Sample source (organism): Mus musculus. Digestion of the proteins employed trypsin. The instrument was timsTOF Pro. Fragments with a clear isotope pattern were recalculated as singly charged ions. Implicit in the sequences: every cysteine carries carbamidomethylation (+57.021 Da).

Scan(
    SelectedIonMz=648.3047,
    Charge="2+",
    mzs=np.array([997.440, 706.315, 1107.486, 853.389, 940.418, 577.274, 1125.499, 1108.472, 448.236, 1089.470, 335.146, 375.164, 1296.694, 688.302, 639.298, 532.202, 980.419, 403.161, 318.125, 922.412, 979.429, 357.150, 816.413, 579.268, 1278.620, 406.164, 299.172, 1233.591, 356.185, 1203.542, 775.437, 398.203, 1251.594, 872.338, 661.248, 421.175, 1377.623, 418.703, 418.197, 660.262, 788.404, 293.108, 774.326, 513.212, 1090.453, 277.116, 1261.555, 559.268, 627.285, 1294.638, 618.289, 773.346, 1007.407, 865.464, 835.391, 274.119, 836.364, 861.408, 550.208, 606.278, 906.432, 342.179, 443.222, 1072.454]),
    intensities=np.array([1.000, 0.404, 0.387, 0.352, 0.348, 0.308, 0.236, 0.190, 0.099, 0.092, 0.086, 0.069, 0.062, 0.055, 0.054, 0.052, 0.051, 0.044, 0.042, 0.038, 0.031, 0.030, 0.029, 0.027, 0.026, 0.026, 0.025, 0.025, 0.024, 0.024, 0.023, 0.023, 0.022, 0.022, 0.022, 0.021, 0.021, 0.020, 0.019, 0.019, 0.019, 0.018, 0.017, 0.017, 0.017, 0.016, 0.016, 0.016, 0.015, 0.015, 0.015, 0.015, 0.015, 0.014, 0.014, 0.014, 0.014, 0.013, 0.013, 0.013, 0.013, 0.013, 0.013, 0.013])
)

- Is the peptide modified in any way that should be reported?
  The answer is no.

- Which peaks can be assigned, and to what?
  y2 +CR (335.146) | y3 +L (448.236) | y4 +E (577.274) | y5 +E (706.315) | y6 +F (853.389) | y7 +S (940.418) | y8 +G (997.440) | y9 +Q (1125.499) | b3 +GLQ (299.172) | b5 +GS (443.222) | y2-NH3 (318.125) | y4-H2O (559.268) | y5-H2O (688.302) | y6-H2O (835.391) | y6-NH3 (836.364) | y6-H2O^2+ (418.197) | y7-H2O (922.412) | y8-H2O (979.429) | y8-NH3 (980.419) | y9-H2O (1107.486) | y9-NH3 (1108.472) | precursor-H2O^2+ (639.298) | internal-FE (277.116) | internal-ELC (403.161) | internal-FEE (406.164) | internal-GSFE (421.175)

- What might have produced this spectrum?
  GLQGSFEELCR, 99%

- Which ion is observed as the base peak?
  m/z 997.440: y8, the last 8 residues (GSFEELCR), charge 1+.

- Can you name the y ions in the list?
  y2, y3, y4, y5, y6, y7, y8 and y9.